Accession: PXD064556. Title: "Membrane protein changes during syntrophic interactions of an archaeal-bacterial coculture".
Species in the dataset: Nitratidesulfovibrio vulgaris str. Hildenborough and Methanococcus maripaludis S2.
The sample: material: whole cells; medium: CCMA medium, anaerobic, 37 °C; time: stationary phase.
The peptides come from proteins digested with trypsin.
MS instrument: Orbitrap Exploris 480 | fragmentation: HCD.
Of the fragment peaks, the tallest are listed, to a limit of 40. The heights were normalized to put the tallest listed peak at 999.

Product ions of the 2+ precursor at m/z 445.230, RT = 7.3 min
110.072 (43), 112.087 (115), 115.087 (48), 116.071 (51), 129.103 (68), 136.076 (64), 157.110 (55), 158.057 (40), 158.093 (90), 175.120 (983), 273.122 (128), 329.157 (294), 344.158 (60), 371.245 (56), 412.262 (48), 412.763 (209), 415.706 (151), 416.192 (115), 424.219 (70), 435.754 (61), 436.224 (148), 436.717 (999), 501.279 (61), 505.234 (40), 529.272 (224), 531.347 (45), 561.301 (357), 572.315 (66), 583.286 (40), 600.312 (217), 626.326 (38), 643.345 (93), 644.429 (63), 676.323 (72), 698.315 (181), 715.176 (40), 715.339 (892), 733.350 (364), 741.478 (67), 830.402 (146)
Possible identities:
1. RGDSIADR (0.99)
PTMs: none | Monoisotopic mass: 888.4413 Da | Share of listed intensity explained: 79% | Bonds covered: 7 of 7 | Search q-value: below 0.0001 | From protein: mannose-1-phosphate guanylyltransferase (DVU_0697, Q72E81) | Protein positions: 168-175 | Residues whose order the peaks leave open: none
Peak assignments: 436.717 is p-NH3++, 175.120 is y1, 715.339 is b7, 733.350 is y7, 561.301 is y5, 329.157 is b3, 529.272 is b5, 600.312 is b6, 698.315 is b7-NH3, 436.224 is p-H2O++, 273.122 is y2-NH3, 416.192 is b4, 112.087 is immonium R-NH3, 158.093 is y1-NH3, 676.323 is y6, 572.315 is a6, 501.279 is a5, 344.158 is y3-NH3, 157.110 is y1-H2O, 583.286 is b6-NH3